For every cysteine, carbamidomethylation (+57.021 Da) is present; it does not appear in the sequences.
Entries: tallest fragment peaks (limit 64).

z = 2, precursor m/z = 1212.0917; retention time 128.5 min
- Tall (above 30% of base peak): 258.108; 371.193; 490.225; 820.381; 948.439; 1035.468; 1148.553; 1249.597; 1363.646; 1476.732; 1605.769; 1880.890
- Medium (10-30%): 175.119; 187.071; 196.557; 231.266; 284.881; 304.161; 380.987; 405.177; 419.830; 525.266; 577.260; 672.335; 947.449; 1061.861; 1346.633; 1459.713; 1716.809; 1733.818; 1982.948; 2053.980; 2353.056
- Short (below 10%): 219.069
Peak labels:
* 175.119 = y1
* 187.071 = b2
* 258.108 = b3
* 304.161 = y2
* 371.193 = b4
* 405.177 = int FQE
* 490.225 = y4
* 525.266 = b6-18
* 672.335 = b7-18
* 820.381 = y7
* 947.449 = b9
* 948.439 = y8
* 1035.468 = y9
* 1148.553 = y10
* 1249.597 = y11
* 1363.646 = y12
* 1459.713 = y13-17
* 1476.732 = y13
* 1605.769 = y14
* 1716.809 = y15-17
* 1733.818 = y15
* 1880.890 = y16
Rank 1: DAAIATFQELNTLSQTTQGEER
Match confidence: 0.99
Molecular formula: C101H163N29O40 | Monoisotopic mass: 2422.1612 Da | Precursor error: +3.1 ppm | Share of listed intensity explained: 81% | Bonds covered: 16 of 21 | Species: Sparus aurata | Neutral mass: 2422.169 Da

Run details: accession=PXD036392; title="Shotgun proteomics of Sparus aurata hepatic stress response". Sample organism: Sparus aurata. Sample conditions: material: liver; trial: overcrowding; time: 54 days. Proteins were cut into peptides with trypsin. The data come from Q Exactive.